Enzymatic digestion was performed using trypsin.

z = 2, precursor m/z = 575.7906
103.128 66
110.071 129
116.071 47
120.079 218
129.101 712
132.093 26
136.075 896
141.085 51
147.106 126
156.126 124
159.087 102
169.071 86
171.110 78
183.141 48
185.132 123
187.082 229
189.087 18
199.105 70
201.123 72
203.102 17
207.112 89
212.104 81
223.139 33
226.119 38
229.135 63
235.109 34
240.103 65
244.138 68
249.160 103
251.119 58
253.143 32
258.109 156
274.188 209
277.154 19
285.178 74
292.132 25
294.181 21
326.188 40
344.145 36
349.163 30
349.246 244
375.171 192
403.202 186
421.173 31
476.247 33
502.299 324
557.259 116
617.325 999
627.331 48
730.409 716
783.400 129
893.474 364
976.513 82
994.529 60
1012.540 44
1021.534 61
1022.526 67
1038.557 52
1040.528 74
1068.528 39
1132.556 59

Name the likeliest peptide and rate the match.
{"EGAYIDVEVR": "almost certain"}

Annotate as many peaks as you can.
136.08 is imm Y, 207.11 is int(AY-CO), 235.11 is int(AY), 249.16 is int(YI-CO), 258.11 is b3, 274.19 is y2, 277.15 is int(YI), 292.13 is int(GAY), 344.15 is int(DVE), 421.17 is b4, 502.30 is y4, 617.33 is y5, 730.41 is y6, 893.47 is y7, 1021.53 is y9

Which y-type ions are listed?
y2, y4, y5, y6, y7 and y9.

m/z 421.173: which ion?
The peak at m/z 421.173 comes from b4, that is, the first 4 residues (EGAY), charge 1+.

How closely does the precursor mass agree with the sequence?
The deviation from the calculated m/z of 575.7906 is 0.0 ppm.

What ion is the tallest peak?
That peak, m/z 617.325, is y5: the last 5 residues (DVEVR), charge 1+.